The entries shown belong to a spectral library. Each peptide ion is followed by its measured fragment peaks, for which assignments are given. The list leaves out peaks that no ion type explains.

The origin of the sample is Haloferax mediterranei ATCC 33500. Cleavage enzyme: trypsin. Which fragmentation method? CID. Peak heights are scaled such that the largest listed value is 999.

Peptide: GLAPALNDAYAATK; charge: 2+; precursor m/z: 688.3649
mz:70.064 int:86 = immonium P
mz:86.096 int:43 = immonium L/I
mz:87.054 int:49 = immonium N
mz:143.117 int:269 = a2+
mz:147.115 int:93 = y1+
mz:169.096 int:97 = int AP
mz:171.112 int:329 = b2+
mz:228.133 int:47 = int LN
mz:240.134 int:40 = int APA
mz:242.148 int:205 = b3+
mz:282.179 int:48 = int LAP
mz:350.137 int:49 = int DAY
mz:553.297 int:45 = y5+
mz:567.792 int:999 = y11++
mz:603.311 int:290 = y12++
mz:679.357 int:49 = p-H2O++
mz:853.408 int:68 = y8+
mz:966.488 int:99 = y9+
mz:1037.513 int:45 = y10+
mz:1134.573 int:138 = y11+
Est. probability: 99%